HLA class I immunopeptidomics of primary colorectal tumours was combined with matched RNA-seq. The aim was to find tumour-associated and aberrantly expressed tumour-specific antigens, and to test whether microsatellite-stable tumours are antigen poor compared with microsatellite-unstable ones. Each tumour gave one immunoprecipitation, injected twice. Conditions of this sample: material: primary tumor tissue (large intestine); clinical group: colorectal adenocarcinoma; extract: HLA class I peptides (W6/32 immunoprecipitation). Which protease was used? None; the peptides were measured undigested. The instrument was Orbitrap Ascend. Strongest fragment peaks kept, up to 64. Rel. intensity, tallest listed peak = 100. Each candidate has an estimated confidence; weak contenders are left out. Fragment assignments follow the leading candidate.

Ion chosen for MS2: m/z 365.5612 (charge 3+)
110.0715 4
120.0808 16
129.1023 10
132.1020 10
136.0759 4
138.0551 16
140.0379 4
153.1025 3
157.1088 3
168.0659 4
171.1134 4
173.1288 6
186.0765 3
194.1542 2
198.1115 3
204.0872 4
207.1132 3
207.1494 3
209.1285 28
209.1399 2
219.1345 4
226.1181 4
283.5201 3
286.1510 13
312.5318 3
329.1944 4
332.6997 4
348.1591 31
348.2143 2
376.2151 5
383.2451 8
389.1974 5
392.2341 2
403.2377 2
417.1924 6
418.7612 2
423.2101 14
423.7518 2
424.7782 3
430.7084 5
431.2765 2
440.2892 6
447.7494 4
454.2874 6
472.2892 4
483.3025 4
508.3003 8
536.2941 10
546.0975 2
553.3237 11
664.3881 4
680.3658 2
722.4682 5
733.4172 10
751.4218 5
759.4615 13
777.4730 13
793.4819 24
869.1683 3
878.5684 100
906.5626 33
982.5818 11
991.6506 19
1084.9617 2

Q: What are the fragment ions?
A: 110.0715 is H immonium, 132.1020 is y1, 219.1345 is y2, 286.1510 is b2, 332.6997 is b5^2, 423.2101 is b3, 508.3003 is a4, 536.2941 is b4, 664.3881 is b5, 759.4615 is b6-18, 777.4730 is b6

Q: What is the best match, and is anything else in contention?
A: REHIKLVSI [99%]